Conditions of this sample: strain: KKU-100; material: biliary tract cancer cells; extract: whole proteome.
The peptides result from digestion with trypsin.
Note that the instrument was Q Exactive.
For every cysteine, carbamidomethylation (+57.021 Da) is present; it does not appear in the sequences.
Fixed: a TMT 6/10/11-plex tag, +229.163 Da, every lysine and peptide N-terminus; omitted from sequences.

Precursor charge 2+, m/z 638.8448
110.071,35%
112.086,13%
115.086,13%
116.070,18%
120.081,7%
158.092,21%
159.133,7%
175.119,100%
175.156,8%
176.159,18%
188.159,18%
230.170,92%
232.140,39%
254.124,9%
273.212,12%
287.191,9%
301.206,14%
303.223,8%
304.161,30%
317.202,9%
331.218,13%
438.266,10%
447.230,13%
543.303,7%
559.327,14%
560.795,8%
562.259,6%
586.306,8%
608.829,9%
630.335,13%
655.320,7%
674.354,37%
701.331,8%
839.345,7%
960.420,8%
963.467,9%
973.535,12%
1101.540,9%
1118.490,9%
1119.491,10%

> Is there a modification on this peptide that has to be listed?
None to report.

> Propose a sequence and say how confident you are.
  TLDDSANRR: near certain

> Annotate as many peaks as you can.
mz,ion
112.086,Imm-R-NH3
158.092,y1-NH3
175.119,y1
230.170,whole tag
303.223,a1
331.218,b1
559.327,b3
586.306,y5-NH3
630.335,prec-NH3²⁺
674.354,b4
701.331,y6-NH3

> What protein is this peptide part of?
Adenylosuccinate lyase (ADSL, P30566), residues 330 to 338.